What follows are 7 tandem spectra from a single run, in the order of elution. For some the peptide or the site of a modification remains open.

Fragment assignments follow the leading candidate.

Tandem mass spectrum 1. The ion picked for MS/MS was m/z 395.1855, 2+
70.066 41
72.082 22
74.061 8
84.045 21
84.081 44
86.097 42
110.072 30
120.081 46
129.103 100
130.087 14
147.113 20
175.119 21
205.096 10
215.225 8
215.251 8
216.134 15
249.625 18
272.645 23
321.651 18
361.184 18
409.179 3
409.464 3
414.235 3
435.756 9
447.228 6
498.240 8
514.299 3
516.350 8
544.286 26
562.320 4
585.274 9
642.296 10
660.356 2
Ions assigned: no assignments
Sequences that fit: unassigned

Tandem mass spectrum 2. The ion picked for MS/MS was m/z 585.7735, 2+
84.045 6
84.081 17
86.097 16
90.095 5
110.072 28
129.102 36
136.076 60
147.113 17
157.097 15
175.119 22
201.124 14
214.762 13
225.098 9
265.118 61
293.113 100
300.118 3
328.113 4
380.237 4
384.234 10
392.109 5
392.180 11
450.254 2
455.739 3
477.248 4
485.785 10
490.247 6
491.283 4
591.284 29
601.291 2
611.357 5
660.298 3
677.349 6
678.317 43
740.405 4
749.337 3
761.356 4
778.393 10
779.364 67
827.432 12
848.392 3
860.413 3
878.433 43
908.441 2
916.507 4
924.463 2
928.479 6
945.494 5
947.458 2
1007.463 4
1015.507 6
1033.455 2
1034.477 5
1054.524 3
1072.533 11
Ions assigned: no assignments
Sequences that fit: no reliable match

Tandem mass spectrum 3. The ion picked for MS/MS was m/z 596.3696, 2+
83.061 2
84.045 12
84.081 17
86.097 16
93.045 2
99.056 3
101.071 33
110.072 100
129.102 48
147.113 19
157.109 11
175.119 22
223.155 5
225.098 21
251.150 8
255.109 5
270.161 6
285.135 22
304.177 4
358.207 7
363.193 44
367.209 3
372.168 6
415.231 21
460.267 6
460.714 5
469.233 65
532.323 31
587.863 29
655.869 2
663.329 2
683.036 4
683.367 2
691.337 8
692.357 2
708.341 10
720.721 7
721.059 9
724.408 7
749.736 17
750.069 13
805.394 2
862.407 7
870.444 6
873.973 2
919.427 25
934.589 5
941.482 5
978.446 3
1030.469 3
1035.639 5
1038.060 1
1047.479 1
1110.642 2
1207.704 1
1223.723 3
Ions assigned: no assignments
Sequences that fit: no reliable match

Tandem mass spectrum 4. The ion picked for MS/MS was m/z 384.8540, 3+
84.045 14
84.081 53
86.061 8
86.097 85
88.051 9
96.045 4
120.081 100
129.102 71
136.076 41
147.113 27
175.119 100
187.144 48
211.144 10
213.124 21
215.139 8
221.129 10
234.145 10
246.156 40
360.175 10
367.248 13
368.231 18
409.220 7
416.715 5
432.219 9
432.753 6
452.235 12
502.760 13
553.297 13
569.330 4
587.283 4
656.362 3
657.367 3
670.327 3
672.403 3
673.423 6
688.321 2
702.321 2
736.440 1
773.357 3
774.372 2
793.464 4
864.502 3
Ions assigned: no assignments
Sequences that fit: unidentified

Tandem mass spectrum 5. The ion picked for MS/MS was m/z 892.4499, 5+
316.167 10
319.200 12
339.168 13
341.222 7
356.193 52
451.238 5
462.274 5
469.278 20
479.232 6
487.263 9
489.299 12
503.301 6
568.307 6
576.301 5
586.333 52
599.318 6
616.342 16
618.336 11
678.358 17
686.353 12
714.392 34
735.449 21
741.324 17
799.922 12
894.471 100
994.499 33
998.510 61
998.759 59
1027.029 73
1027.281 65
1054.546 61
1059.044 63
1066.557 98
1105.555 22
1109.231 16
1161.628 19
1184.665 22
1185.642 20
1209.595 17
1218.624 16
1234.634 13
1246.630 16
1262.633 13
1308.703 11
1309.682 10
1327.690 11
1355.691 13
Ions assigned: y3 (319.200), b3-NH3 (339.168), b3 (356.193), b4 (469.278), y5 (489.299), b5-NH3 (599.318), b5 (616.342), y6 (618.336), y12²⁺ (678.358), y10 (1105.555), y11 (1218.624), b10 (1262.633), y12 (1355.691)
Sequences that fit:
#1 NLQLFM(+15.99)ENKQPEDDLFDRLNTGILNKHLQDLMEGLTAK (confidence 60%)
#2 NLQLFMENKQPEDDLFDRLNTGILNKHLQDLM(+15.99)EGLTAK (confidence 30%)
From protein: DNA topoisomerase 1 (Top1, Q04750); Protein positions: 552-589; Species: Mus musculus

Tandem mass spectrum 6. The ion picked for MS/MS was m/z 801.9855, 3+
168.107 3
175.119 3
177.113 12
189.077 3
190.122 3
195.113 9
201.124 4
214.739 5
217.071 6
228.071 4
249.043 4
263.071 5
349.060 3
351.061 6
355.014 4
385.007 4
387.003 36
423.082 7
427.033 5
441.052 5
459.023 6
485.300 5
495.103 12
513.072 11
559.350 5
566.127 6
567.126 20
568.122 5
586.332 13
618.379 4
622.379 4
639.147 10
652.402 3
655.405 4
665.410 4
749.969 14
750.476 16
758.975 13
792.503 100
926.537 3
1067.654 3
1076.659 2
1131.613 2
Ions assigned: no assignments
Sequences that fit: unknown

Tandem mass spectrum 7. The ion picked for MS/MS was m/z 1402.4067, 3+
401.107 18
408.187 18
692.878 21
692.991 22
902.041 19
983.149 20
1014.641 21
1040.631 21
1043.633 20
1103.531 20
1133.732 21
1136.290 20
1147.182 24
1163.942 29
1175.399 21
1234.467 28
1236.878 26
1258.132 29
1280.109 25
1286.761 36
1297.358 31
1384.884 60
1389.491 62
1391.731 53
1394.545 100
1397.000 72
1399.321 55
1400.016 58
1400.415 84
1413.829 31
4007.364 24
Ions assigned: no assignments
Sequences that fit: not identified

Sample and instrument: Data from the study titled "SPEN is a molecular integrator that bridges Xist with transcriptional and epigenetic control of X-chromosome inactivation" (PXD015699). Material from Mus musculus was analysed. Conditions of this sample: material: nuclear extract; extract: GFP-trap immunoprecipitate. Proteins were subjected to digestion with trypsin. The spectra come from Q Exactive HF-X, and fragmentation was by HCD.